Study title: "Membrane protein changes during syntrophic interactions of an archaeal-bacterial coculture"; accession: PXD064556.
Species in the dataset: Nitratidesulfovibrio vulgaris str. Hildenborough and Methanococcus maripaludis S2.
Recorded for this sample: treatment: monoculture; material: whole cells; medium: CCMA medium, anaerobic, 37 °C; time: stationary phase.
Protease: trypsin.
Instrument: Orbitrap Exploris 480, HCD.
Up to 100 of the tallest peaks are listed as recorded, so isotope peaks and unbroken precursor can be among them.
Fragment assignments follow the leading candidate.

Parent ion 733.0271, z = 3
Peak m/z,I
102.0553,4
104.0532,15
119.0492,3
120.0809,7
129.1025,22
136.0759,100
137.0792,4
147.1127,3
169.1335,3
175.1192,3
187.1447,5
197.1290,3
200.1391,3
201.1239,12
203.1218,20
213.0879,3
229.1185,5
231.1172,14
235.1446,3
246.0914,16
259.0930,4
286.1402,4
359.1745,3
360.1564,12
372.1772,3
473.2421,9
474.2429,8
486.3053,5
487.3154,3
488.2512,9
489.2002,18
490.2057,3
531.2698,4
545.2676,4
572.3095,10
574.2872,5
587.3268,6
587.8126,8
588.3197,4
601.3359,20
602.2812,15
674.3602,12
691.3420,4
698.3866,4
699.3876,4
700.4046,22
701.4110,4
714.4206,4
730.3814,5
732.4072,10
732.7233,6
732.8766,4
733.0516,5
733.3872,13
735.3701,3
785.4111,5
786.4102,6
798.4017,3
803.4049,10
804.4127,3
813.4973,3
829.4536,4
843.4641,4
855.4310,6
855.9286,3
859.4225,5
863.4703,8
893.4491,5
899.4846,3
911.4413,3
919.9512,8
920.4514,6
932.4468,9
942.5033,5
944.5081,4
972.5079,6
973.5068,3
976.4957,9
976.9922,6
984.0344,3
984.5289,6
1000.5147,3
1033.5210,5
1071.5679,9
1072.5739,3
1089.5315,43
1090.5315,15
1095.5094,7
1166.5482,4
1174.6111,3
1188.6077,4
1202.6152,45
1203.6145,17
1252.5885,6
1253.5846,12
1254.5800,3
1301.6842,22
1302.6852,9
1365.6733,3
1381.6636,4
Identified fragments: 175.12 [y1], 587.33 [y5], 674.36 [y6], 803.40 [y7], 932.45 [y8], 1095.51 [y9], 1166.55 [y10], 1253.58 [y11], 1381.66 [y12], 691.34 [y12(2+)], 798.40 [y14(2+)], 855.43 [y15(2+)], 919.95 [y16(2+)], 976.50 [y17(2+)], 1033.52 [y18(2+)], 246.09 [b2], 359.17 [b3], 911.44 [y16-NH3(2+)], 102.06 [immonium E], 104.05 [immonium M], 136.08 [immonium Y], 137.08 [immonium Y iso1], 804.41 [y7 iso1], 855.93 [y15(2+) iso1], 920.45 [y16(2+) iso1], 976.99 [y17(2+) iso1], 1254.58 [y11 iso1]
Top candidate: MNIENTIKSAYEESLNNAR (75%); else MNIENTIKSAYEESINNAR (25%)
Mass alone cannot separate the I and L versions.
Observed mass: 2196.059 Da
Further peaks fit a co-eluting peptide: DIGLIIHMSAGTSISPDPNKK (3+), giving 147.11 [y1], 229.12 [b2], 286.14 [b3], 486.31 [y4], 601.34 [y5], 698.39 [y6]